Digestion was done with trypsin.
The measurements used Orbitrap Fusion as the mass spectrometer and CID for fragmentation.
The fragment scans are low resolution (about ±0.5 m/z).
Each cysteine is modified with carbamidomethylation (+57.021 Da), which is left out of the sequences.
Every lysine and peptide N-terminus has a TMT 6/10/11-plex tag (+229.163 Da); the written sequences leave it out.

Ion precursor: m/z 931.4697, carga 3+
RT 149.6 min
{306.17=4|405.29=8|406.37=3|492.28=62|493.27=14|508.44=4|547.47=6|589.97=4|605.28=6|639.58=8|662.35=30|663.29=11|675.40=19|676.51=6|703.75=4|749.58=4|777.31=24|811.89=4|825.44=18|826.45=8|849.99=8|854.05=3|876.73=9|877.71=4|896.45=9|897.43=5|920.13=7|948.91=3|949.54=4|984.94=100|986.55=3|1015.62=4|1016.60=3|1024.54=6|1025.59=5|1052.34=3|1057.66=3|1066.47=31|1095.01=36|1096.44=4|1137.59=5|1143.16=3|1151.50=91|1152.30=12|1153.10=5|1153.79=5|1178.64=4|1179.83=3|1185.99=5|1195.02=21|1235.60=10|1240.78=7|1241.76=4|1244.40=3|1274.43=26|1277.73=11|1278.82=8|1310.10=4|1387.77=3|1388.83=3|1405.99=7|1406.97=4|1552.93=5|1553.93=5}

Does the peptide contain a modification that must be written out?
No, none.

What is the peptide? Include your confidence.
GFLQPNEYVQFSEQAYGISVMR
Assignment confidence: 99%

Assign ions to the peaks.
- 306.17: y(2)
- 405.29: y(3)
- 492.28: y(4)
- 493.27: y(4) M+1
- 547.47: b(3)
- 605.28: y(5)
- 639.58: b(9)++
- 662.35: y(6)
- 663.29: y(6) M+1
- 675.40: b(4)
- 676.51: b(4) M+1
- 777.31: b(11)++
- 825.44: y(7)
- 826.45: y(7) M+1
- 896.45: y(8)
- 897.43: y(8) M+1
- 948.91: b(14)++
- 984.94: b(15)++
- 1015.62: b(7)
- 1024.54: y(9)
- 1066.47: b(16)++
- 1095.01: b(17)++
- 1151.50: b(18)++
- 1178.64: b(8)
- 1179.83: b(8) M+1
- 1195.02: b(19)++
- 1235.60: b(20)-H2O++ or b(20)-NH3++
- 1277.73: b(9)
- 1278.82: b(9) M+1
- 1552.93: b(11)
- 1553.93: b(11) M+1

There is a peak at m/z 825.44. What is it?
What appears at m/z 825.44 is y(7), namely the last 7 residues (YGISVMR), charge 1+.

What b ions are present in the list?
b3, b4, b7, b8, b9, b11, b14, b15, b16, b17, b18 and b19.

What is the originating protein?
Hect e3 ubiquitin (PAPYR_3196, A0ABQ8UT78), residues 132 to 153.